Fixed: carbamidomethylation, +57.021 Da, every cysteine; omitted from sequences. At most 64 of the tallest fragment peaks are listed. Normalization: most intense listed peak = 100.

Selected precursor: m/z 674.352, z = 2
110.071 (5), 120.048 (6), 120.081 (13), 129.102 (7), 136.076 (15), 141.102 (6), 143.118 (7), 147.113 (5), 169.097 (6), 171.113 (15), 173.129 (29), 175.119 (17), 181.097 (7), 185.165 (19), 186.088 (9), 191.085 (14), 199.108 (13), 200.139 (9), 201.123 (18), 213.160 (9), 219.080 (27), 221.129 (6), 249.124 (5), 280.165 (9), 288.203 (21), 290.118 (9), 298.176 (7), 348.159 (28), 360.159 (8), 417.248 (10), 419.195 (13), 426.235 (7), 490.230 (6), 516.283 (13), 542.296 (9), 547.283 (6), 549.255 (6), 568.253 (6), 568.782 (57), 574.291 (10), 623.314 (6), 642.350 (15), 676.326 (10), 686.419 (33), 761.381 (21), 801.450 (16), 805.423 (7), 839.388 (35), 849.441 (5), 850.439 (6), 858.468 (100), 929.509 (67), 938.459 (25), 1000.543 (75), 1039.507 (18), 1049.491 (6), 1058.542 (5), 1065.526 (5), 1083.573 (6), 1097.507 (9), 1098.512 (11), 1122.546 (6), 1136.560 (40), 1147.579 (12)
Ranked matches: {"SLM(+15.99)AAGDGLVELR": "99%"}
Modifications: oxidation on M3 | Chemical formula: C56H98N16O20S | Monoisotopic mass: 1346.6864 Da | Explained intensity: 58% | Precursor neutral mass: 1346.689 Da | Termini: one end was not made by the enzyme | Order taken from the database: S1-L2, G8-V10
Explained peaks: 143.118 -> int. GL-CO; 171.113 -> int. GL; 173.129 -> a2; 175.119 -> y1; 185.165 -> int. LV-CO; 191.085 -> int. M(+15.99)A-CO; 201.123 -> b2; 213.160 -> int. LV; 219.080 -> int. M(+15.99)A; 288.203 -> y2; 290.118 -> int. M(+15.99)AA; 348.159 -> b3; 417.248 -> y3; 419.195 -> b4; 426.235 -> b5-CH4SO; 490.230 -> b5; 542.296 -> y11-CH4SO(2+); 574.291 -> y11(2+); 642.350 -> prec-CH4SO(2+); 686.419 -> y6; 801.450 -> y7; 858.468 -> y8; 929.509 -> y9; 1000.543 -> y10; 1083.573 -> y11-CH4SO; 1147.579 -> y11

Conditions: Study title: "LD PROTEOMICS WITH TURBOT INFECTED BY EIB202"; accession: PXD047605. In terms of species, the sample is from Scophthalmus maximus. Recorded for this sample: material: liver lipid droplets; time: 48 hours post-injection; treatment: PBS injection (control). The digesting enzyme was trypsin. Instrument: Q Exactive HF, HCD.